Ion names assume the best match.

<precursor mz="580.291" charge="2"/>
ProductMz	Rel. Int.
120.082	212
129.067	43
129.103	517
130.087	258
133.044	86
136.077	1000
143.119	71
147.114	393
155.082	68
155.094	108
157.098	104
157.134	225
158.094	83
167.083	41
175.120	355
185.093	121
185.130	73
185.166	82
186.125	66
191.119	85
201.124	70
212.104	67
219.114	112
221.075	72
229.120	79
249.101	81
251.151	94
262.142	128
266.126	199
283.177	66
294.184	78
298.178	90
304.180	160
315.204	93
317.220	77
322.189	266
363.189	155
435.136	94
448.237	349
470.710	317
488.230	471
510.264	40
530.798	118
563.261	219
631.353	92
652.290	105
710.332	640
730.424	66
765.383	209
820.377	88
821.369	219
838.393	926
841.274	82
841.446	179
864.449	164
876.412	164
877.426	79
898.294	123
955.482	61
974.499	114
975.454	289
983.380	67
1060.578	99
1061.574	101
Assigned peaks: y1 at 175.120 | y3 at 448.237 | y4 at 563.261 | y5 at 710.332 | y6 at 838.393 | y7 at 975.454 | y7²⁺ at 488.230 | b2 at 185.130 | b3 at 322.189 | y1-NH3 at 158.094 | y6-H2O at 820.377 | y6-NH3 at 821.369 | b3-H2O at 304.180 | a2 at 157.134 | internal LH at 251.151 | internal HQ at 266.126 | immonium F at 120.082 | immonium C(cam) at 133.044
Call: ALHQFDC[Carbamidomethyl]LR, probability 0.99
Modified residues: carbamidomethylation on C7; Chemical formula: C50H78N16O14S; Share of listed intensity explained: 44%; Bond coverage: 6 of 8; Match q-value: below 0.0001; Observed mass: 1158.567 Da

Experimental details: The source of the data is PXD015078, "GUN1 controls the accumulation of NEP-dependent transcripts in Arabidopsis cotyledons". Species sampled: Arabidopsis thaliana. Sample details: strain: Col-0; genotype: wild type; material: seedlings (cotyledons); treatment: lincomycin; time: 6 days after sowing; extract: soluble protein fraction. Digestion: trypsin. MS instrument: Q Exactive.